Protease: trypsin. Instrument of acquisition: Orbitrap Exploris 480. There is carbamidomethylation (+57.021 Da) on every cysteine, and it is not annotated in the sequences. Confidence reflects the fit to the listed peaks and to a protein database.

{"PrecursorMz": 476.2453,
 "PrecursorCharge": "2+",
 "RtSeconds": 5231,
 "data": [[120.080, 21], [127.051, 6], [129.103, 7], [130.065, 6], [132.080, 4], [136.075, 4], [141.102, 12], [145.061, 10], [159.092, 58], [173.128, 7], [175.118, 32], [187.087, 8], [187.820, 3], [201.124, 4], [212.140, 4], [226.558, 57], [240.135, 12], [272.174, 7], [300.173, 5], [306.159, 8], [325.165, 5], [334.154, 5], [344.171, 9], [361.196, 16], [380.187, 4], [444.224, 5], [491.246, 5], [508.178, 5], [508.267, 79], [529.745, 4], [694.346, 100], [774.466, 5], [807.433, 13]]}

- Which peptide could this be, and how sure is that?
  GSLWFWR
Confidence: very strong, 99%
Alternative assignments: none

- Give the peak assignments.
  120.080 -> imm(F) | 127.051 -> b2-18 | 145.061 -> b2 | 159.092 -> imm(W) | 173.128 -> internal SL-28 | 175.118 -> y1 | 201.124 -> internal SL | 240.135 -> b3-18 | 272.174 -> internal LW-28 | 300.173 -> internal LW | 306.159 -> internal WF-28 | 334.154 -> internal WF | 344.171 -> y2-17 | 361.196 -> y2 | 444.224 -> b4 | 508.267 -> y3 | 694.346 -> y4 | 807.433 -> y5

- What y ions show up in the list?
  y1, y2, y3, y4 and y5.